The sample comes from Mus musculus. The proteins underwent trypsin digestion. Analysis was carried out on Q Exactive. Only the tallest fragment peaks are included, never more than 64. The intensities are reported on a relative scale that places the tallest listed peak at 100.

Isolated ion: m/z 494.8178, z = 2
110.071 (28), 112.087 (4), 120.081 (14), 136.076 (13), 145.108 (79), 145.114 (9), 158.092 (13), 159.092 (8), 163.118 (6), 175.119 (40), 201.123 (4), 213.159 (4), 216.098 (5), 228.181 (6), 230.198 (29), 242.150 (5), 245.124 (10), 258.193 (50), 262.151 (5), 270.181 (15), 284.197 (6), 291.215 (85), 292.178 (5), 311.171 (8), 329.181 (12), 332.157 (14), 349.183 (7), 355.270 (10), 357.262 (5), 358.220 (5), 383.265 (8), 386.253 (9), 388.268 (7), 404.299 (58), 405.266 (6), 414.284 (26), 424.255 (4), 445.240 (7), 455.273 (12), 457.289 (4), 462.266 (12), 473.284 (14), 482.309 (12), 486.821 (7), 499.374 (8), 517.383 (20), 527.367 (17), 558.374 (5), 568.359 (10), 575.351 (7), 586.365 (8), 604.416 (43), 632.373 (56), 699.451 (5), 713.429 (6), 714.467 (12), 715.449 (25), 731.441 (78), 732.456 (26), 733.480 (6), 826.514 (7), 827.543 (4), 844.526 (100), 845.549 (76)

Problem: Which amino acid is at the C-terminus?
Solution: R (arginine).

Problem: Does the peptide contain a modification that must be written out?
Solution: Yep: an iTRAQ 4-plex tag on the N-terminus.

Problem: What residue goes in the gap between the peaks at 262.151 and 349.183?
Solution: Delta = 87.032; match: serine (S) (residue mass 87.032).

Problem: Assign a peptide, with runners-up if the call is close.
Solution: [iTRAQ4plex]-LVGIISSR [98%]

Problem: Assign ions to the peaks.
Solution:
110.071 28 ?
112.087 4 imm. R-17
120.081 14 ?
136.076 13 ?
145.108 79 tag ion
145.114 9 ?
158.092 13 y1-17
159.092 8 ?
163.118 6 ?
175.119 40 y1
201.123 4 ?
213.159 4 ?
216.098 5 ?
228.181 6 ?
230.198 29 a1
242.150 5 ?
245.124 10 y2-17
258.193 50 b1
262.151 5 y2
270.181 15 internal VGI
284.197 6 internal GII
291.215 85 ?
292.178 5 ?
311.171 8 ?
329.181 12 ?
332.157 14 y3-17
349.183 7 y3
355.270 10 ?
357.262 5 b2
358.220 5 ?
383.265 8 internal VGII
386.253 9 ?
388.268 7 ?
404.299 58 ?
405.266 6 ?
414.284 26 b3
424.255 4 ?
445.240 7 y4-17
455.273 12 ?
457.289 4 ?
462.266 12 y4
473.284 14 ?
482.309 12 ?
486.821 7 ?
499.374 8 a4
517.383 20 ?
527.367 17 b4
558.374 5 ?
568.359 10 ?
575.351 7 y5
586.365 8 ?
604.416 43 ?
632.373 56 y6
699.451 5 ?
713.429 6 y7-18
714.467 12 ?
715.449 25 ?
731.441 78 y7
732.456 26 ?
733.480 6 ?
826.514 7 ?
827.543 4 ?
844.526 100 ?
845.549 76 ?

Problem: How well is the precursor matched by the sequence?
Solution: Computed m/z 494.8172, giving +1.2 ppm error.

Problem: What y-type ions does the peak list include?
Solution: y1, y2, y3, y4, y5, y6 and y7.

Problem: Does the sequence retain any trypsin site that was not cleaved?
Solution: It has none.

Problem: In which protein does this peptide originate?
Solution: Inosine-5'-monophosphate dehydrogenase 2 (Impdh2, P24547), residues 154 to 161.